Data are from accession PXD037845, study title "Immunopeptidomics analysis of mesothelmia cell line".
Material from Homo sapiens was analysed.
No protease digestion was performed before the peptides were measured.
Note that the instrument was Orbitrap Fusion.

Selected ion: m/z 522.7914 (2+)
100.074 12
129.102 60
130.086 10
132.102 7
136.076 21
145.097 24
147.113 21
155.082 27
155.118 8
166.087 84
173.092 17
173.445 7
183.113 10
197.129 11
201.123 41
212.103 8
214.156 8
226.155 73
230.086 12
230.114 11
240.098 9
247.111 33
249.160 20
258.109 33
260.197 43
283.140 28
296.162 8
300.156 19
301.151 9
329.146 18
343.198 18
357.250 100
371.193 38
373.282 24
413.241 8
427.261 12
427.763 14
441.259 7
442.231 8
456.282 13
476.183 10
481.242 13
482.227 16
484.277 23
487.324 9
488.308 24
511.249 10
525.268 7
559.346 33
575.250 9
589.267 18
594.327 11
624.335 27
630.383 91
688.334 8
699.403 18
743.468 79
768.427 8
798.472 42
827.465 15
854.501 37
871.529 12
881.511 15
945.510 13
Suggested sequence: VM(+15.99)VDNIPKL
Reliability: very high
PTMs: oxidation on M2; Calculated monoisotopic mass: 1043.5685 Da; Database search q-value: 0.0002; Protein's organism: Homo sapiens; Observed mass: 1043.568 Da; Order taken from the database: D4-N5
Ions assigned:
mz,ion
132.102,y1
260.197,y2
357.250,y3
699.403,y6
798.472,y7
945.510,y8
247.111,b2
575.250,b5
688.334,b6
881.511,y8-CH4SO
183.113,b2-CH4SO
511.249,b5-CH4SO
624.335,b6-CH4SO
Probable co-eluting peptide: ATQLAADLLK (2+, m/z 522.31): y1 147.113, b2 173.092, b3 301.151, y3 373.282, y4 488.308, y5 559.346, y6 630.383, y7 743.468, y8 871.529